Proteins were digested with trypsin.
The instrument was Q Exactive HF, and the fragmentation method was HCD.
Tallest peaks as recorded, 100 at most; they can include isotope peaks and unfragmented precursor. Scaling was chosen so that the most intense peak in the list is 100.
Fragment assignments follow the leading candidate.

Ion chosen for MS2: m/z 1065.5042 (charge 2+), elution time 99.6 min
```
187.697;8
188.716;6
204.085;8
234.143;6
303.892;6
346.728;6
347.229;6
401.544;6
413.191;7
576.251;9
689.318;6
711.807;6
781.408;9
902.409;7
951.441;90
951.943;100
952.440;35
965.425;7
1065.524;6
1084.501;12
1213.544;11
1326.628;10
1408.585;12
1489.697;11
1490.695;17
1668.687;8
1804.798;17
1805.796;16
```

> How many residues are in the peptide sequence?
Peptide length = 19 residues.

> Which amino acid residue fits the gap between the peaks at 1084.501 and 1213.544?
The difference is 129.043, which corresponds to glutamate (E), residue mass 129.043.

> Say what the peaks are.
234.143 y2 | 347.229 y3 | 781.408 y7 | 951.441 y17²⁺ | 951.943 y17²⁺ 13C | 952.440 y17²⁺ 13C2 | 1084.501 y10 | 1213.544 y11 | 1326.628 y12 | 1489.697 y13 | 1490.695 y13 13C | 1804.798 y16 | 1805.796 y16 13C

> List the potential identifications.
DLPPSMYLETSDGTEFISK [99%]

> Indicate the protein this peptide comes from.
Carbonic anhydrase 6 (Ca6, P18761, Mus musculus), residues 89 to 107; number of other genes with the same peptide: 1.

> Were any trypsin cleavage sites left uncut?
Count: 0.

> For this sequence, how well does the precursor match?
Theoretical m/z 1065.5010; mass error +3.0 ppm.

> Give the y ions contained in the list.
y2, y3, y7, y10, y11, y12, y13, y16 and y17.